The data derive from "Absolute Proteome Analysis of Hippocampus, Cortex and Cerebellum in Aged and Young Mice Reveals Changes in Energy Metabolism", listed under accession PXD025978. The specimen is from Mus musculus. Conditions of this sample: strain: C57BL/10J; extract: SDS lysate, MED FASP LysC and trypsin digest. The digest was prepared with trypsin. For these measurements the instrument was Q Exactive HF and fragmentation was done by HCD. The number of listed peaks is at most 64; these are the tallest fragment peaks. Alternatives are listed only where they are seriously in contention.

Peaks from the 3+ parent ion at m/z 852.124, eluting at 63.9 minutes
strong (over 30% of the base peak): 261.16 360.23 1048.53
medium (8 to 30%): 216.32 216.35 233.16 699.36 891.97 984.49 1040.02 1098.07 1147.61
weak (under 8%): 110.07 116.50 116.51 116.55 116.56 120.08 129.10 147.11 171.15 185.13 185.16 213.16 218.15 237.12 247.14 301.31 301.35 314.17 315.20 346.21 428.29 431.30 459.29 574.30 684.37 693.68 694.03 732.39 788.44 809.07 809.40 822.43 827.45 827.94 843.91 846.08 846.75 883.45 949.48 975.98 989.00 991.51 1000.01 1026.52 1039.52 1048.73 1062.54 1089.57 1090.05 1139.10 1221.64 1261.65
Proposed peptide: LFVVPTDESQARIPYARVNHNK
Confidence: strong, 90%
PTMs: none
Matched intensity: 70%
Bonds covered: 9 of 21
Source protein: 5'-3' exonuclease PLD3 (Pld3, O35405)
Protein positions: 395-416
Measured neutral mass: 2553.350 Da
Residues the ladder does not order: L1-F2, S9-H20
What each peak is: 110.07: H immonium, 120.08: F immonium, 129.10: y1-18, 147.11: y1, 233.16: a2, 247.14: internal FV, 261.16: b2, 346.21: internal FVV, 360.23: b3, 431.30: a4, 459.29: b4, 732.39: y19^3, 827.45: y14^2, 827.94: y14^2+i, 883.45: b8-18, 891.97: y15^2, 949.48: y16^2, 1000.01: y17^2, 1040.02: y18-17^2, 1048.53: y18^2, 1098.07: y19^2, 1139.10: b20-17^2, 1147.61: b20^2